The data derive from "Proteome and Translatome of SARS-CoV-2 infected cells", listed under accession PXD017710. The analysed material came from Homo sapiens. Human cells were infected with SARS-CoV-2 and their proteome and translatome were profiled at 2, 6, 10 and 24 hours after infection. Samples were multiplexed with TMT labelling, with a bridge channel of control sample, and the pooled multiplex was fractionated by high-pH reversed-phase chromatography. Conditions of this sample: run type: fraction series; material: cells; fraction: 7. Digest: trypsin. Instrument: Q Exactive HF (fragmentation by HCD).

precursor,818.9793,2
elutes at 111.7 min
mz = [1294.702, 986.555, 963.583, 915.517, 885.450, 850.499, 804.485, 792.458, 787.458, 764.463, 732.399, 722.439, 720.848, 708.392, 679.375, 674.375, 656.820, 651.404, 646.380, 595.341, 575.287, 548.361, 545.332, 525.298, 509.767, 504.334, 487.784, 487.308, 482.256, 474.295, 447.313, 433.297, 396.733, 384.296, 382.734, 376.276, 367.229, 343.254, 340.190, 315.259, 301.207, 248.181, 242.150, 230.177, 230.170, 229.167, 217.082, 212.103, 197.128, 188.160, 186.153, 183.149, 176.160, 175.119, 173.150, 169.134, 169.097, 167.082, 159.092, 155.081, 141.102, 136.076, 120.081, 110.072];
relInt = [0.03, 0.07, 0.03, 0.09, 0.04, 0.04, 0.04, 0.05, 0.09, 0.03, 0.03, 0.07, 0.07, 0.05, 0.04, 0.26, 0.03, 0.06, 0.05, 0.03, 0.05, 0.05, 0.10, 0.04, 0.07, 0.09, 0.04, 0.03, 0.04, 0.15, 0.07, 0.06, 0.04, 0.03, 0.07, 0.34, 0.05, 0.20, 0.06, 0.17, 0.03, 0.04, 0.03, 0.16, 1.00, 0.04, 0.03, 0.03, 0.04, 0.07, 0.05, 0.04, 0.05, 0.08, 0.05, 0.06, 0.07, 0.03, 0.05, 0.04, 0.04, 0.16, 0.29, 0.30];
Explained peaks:
ion	m/z
y1 +K(tmt)	376.28
y2 +Q	504.33
y3 +F	651.40
y4 +A	722.44
y5 +Q	850.50
y6 +L	963.58
y9 +MAE	1294.70
b1 +(tmt)-I	343.25
b2 +M	474.30
b3 +A	545.33
b4 +E	674.38
b5 +L	787.46
b6 +Q	915.52
b7 +A	986.56
y2-NH3	487.31
a1	315.26
a4	646.38
F immonium	120.08
cleaved tag	230.17
Plausible peptides:
1. (tmt)-IMAELQAFQK(tmt) (prob. 99%)
Mass error: +1.0 ppm
Cleavages seen: 9 of 9
From protein: Sickle tail protein homolog (KIAA1217, Q5T5P2)
Precursor neutral mass: 1635.944 Da